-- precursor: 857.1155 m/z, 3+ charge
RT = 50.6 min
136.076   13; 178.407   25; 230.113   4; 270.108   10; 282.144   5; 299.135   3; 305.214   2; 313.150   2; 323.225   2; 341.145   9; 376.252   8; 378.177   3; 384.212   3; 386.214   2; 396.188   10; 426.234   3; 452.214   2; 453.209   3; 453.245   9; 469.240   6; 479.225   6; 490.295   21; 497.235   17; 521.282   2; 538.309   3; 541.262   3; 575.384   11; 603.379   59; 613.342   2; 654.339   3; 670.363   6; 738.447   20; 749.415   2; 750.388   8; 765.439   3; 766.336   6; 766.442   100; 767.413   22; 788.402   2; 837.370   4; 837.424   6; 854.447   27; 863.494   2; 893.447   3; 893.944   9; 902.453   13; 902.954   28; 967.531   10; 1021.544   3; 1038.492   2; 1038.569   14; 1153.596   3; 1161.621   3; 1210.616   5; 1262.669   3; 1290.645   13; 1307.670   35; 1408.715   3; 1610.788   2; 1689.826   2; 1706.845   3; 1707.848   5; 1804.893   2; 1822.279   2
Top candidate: (tmtpro)-ANLYPPSNTPGDALSPGGGLRPN
Confidence: 99%
Other contenders: none in contention
Formula: C106[13C]7H178N30[15N]2O36 | Theoretical neutral mass: 2568.3257 Da | Matched intensity: 86% | Cleavages seen: 17 of 22 | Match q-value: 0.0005 | Protein match: Egl nine homolog 1 (EGLN1, Q9GZT9) | Protein positions: 160-182 | Order not shown by the fragments: P6-N8, G18-L20, P22-N23
Peak annotations: imm. Y = 136.076 | y2 = 230.113 | internal-PGD = 270.108 | internal-PPS = 282.144 | internal-PSN = 299.135 | whole tag = 305.214 | internal-NTP = 313.150 | internal-PGDA = 341.145 | b1 = 376.252 | y8^2 = 384.212 | y3 = 386.214 | internal-PPSN = 396.188 | b2 = 490.295 | internal-PPSNT = 497.235 | internal-PGGGLR = 538.309 | internal-PGDALS = 541.262 | a3 = 575.384 | b3 = 603.379 | y6 = 613.342 | y14^2 = 654.339 | y7 = 670.363 | a4 = 738.447 | b4-NH3 = 749.415 | y8-NH3 = 750.388 | b4 = 766.442 | y8 = 767.413 | y9-NH3 = 837.424 | y9 = 854.447 | b5 = 863.494 | y19-H2O^2 = 893.447 | y19-NH3^2 = 893.944 | y19^2 = 902.453 | y19^2 iso1 = 902.954 | y10 = 967.531 | y11-NH3 = 1021.544 | y11 = 1038.569 | y12 = 1153.596 | b8 = 1161.621 | y13 = 1210.616 | b9 = 1262.669 | y14-NH3 = 1290.645 | y14 = 1307.670 | y15 = 1408.715 | y18-NH3 = 1689.826 | y18 = 1706.845 | y18 iso1 = 1707.848

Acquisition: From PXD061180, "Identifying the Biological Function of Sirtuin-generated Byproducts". organism=Homo sapiens. Sample details: strain: HCT116; material: cell lysate; extract: soluble fraction after 48-58 °C heat gradient; multiplexed treatments: water control, O-acetyl-ADP-ribose, ADP-ribose, nicotinamide, NAD, AMP (1 mM each). The digestion used trypsin. Instrument: Orbitrap Fusion Lumos (fragmentation by HCD).